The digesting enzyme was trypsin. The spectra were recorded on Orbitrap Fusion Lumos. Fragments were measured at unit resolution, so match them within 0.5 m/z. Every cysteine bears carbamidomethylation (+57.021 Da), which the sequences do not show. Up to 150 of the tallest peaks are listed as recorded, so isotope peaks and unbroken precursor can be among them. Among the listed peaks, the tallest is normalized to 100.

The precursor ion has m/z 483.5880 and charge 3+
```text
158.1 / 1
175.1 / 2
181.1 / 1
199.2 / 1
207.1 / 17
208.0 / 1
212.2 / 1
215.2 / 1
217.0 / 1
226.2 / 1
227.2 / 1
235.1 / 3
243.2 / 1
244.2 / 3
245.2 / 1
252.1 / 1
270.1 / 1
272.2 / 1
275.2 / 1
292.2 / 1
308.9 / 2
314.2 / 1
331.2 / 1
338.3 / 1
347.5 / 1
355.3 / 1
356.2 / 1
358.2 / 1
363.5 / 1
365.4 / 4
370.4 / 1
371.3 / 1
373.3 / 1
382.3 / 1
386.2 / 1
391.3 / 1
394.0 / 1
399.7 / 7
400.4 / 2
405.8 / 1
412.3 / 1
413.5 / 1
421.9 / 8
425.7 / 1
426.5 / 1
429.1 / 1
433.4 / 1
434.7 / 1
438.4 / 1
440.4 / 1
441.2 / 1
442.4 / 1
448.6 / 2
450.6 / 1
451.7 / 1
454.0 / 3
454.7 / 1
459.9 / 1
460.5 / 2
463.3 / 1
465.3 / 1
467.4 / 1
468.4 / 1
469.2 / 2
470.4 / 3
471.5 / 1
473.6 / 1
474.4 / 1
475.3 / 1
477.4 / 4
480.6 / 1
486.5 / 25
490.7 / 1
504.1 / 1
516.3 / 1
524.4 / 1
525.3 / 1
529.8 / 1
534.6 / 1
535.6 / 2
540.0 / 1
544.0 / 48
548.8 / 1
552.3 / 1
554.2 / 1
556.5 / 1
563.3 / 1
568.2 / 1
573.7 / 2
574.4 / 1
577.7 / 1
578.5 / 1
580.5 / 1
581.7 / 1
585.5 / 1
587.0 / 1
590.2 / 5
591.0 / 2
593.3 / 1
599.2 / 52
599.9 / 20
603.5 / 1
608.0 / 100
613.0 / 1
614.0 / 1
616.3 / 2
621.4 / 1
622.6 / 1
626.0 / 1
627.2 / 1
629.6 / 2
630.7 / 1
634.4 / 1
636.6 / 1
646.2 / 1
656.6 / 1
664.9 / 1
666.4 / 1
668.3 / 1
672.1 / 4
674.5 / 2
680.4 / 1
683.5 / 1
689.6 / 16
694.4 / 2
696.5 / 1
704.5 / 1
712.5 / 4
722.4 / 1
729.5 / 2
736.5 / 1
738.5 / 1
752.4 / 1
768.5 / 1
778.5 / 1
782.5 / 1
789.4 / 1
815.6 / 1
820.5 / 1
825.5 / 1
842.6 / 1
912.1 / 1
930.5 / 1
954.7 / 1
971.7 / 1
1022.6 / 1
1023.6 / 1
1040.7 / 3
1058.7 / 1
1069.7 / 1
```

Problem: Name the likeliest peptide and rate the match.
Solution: AYQDELIEGVRR
Certainty: 99%

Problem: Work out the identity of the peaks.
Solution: 207.1 = a2+ | 235.1 = b2+ | 308.9 = y5++ | 365.4 = y6++ | 421.9 = y7++ | 470.4 = y4-NH3+ | 471.5 = y4-NH3+ isotope | 477.4 = y8-H2O++ | 486.5 = y8++ | 544.0 = y9++ | 590.2 = b5-NH3+ | 608.0 = y10++ | 689.6 = y11++ | 712.5 = y6-NH3+